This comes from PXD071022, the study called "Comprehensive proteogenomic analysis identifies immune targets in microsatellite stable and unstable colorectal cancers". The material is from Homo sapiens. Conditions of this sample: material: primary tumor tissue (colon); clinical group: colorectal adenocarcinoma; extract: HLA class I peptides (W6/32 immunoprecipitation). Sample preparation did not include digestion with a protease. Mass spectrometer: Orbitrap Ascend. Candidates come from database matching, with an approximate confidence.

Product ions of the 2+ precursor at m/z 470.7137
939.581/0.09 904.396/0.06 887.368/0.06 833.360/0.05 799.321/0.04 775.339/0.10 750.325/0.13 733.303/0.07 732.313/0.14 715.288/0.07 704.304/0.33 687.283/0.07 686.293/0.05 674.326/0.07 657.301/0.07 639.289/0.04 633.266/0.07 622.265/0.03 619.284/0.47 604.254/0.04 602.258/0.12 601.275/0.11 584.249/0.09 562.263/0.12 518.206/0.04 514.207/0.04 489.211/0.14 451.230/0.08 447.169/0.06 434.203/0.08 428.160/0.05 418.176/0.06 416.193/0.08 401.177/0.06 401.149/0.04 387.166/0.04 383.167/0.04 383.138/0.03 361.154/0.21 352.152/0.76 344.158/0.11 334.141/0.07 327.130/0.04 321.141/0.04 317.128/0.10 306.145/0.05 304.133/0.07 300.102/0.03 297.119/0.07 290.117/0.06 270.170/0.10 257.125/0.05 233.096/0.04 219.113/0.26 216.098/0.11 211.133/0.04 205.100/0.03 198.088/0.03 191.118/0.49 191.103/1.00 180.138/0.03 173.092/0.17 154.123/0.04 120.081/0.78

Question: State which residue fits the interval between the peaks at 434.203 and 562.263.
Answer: The match is glutamine (Q): gap 128.060, residue mass 128.059.

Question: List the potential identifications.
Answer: FASQQGMTA (confident)

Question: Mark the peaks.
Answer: 120.081 imm(F), 173.092 y2-H2O, 191.103 y2, 191.118 a2, 198.088 SQ-H2O internal, 205.100 MT-CO internal, 216.098 SQ internal, 219.113 b2, 233.096 MT internal, 257.125 QQ internal, 290.117 GMT internal, 304.133 y3-H2O, 306.145 b3, 317.128 QGM internal, 344.158 SQQ internal, 361.154 y4-H2O, 401.177 SQQG internal, 416.193 b4-H2O, 418.176 QGMT internal, 434.203 b4, 489.211 y5-H2O, 562.263 b5, 601.275 b6-H2O, 602.258 b6-NH3, 619.284 b6, 704.304 y7-H2O, 732.313 b7-H2O, 733.303 b7-NH3, 750.325 b7, 775.339 y8-H2O, 833.360 b8-H2O